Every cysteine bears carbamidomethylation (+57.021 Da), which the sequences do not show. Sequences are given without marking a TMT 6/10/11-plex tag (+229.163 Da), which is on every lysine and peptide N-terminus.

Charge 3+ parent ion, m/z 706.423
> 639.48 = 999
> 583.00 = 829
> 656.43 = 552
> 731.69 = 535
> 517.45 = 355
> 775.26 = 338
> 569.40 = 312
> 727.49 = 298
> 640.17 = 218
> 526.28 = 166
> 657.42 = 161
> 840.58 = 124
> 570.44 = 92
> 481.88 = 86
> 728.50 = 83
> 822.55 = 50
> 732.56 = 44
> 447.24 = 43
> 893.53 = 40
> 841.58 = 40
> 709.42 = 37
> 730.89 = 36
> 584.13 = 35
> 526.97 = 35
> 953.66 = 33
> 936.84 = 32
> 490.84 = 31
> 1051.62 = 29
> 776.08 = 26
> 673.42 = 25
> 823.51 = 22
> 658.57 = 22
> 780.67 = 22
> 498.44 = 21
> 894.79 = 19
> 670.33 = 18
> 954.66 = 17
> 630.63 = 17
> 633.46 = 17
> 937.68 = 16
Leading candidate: TSSQFLSALLLASPLLAR
Match probability: 0.99
Modified residues: only the fixed ones
Formula: C94[13C]4H166N23[15N]O27
Theoretical neutral mass: 2116.2459 Da
Intensity explained: 81%
Observed mass: 2116.247 Da
Assignments: 569.40 [y5], 656.43 [y6], 727.49 [y7], 840.58 [y8], 953.66 [y9], 633.46 [b4], 893.53 [b6], 1051.62 [b8], 526.28 [b8++], 583.00 [b9++], 639.48 [b10++], 731.69 [b12++], 775.26 [b13++], 936.84 [b16++], 709.42 [y7-H2O], 822.55 [y8-H2O], 570.44 [y5 isotope], 657.42 [y6 isotope], 728.50 [y7 isotope], 954.66 [y9 isotope]

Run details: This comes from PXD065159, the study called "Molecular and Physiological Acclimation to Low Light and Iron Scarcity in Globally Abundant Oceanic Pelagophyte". Sample origin: Pelagomonas calceolata. The sample: strain: CCMP1756; material: cells; medium: Aquil synthetic seawater; mixed conditions: iron replete, deplete and resupply at high and low light, day and night, plus pooled reference; fraction: 10. The proteins were cleaved with trypsin. Mass spectrometer LTQ Orbitrap Velos, fragmentation CID. The fragment scans are low resolution (about ±0.5 m/z).